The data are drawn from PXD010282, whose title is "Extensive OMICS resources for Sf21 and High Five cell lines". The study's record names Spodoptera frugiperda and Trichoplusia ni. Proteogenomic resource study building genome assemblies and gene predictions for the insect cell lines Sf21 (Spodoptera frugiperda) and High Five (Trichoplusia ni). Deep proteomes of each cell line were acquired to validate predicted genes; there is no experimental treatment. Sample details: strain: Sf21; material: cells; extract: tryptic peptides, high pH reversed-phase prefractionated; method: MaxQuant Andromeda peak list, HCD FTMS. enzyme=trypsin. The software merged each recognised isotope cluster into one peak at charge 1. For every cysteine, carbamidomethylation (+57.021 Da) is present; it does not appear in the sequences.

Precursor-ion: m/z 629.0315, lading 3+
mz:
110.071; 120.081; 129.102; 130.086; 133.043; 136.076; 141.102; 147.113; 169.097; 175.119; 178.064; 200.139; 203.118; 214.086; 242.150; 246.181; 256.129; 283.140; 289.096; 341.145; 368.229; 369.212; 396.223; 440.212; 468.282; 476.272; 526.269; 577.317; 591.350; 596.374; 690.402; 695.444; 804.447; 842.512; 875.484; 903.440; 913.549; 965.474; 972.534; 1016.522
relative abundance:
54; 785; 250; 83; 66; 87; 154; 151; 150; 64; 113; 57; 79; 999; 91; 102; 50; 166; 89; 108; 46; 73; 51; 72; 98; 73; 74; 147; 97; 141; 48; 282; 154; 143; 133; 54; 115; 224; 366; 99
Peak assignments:
120.081 → Imm-F
129.102 → y1-H2O
130.086 → y1-NH3
141.102 → int AP-CO
147.113 → y1
169.097 → int AP
246.181 → y2
256.129 → int PGT
283.140 → int PAN
369.212 → int PGTI
396.223 → int PANI
468.282 → int PGTIV
476.272 → y4
577.317 → y5
596.374 → b6
690.402 → y6
695.444 → b7
804.447 → y7
842.512 → b8
875.484 → y8
913.549 → b9
972.534 → y9
First choice: KPGTIVVFAPANITTEVK (secure)
Mods: none; Monoisotopic mass: 1884.0720 Da; Error: +0.3 ppm; Precursor neutral mass: 1884.073 Da